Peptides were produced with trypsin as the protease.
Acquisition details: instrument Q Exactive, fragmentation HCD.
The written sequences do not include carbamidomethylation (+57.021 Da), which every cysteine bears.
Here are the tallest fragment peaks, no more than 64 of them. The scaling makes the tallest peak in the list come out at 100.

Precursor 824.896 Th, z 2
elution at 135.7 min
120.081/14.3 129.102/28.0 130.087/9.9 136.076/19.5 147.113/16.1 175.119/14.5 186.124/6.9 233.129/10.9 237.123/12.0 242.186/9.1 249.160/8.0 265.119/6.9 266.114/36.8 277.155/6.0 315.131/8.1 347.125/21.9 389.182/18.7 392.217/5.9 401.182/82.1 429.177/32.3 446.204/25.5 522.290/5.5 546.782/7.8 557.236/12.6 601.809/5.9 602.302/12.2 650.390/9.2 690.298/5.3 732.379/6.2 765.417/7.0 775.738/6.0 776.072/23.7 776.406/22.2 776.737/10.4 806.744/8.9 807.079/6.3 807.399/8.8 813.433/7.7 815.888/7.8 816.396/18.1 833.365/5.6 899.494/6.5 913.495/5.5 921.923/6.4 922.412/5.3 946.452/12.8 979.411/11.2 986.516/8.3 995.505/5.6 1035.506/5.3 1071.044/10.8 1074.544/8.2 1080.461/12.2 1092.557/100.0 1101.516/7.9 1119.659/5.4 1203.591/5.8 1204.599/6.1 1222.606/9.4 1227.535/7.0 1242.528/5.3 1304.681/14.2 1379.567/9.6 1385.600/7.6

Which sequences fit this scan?
(-17.03)-QGPYQPTEDKDFLK
Probability correct: 0.99
Also possible: none

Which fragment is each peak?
[(1092.557, "y(9)+"), (401.182, "a(4)+"), (266.114, "b(3)+"), (429.177, "b(4)+"), (129.102, "y(1)-H2O+"), (446.204, "int(GPYQ)"), (136.076, "imm(Y)"), (389.182, "int(PYQ)"), (147.113, "y(1)+"), (120.081, "imm(F)"), (557.236, "b(5)+"), (602.302, "y(10)-NH3++"), (130.087, "y(1)-NH3+"), (650.390, "y(5)+"), (242.186, "y(2)-H2O+"), (1074.544, "y(9)-H2O+"), (546.782, "y(9)++"), (815.888, "p-H2O++"), (765.417, "y(6)+"), (1204.599, "y(10)-NH3+ isotope"), (601.809, "y(10)-H2O++"), (1203.591, "y(10)-NH3+"), (995.505, "y(8)+"), (522.290, "y(4)+"), (1242.528, "b(11)+")]

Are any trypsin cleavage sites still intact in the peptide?
Missed cleavages: 1; C-terminal to K10.

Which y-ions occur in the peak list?
y1, y4, y5, y6, y8 and y9.

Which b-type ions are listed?
b3, b4, b5 and b11.

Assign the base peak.
Ion y(9)+ is the peak at m/z 1092.557: the last 9 residues (PTEDKDFLK), charge 1+.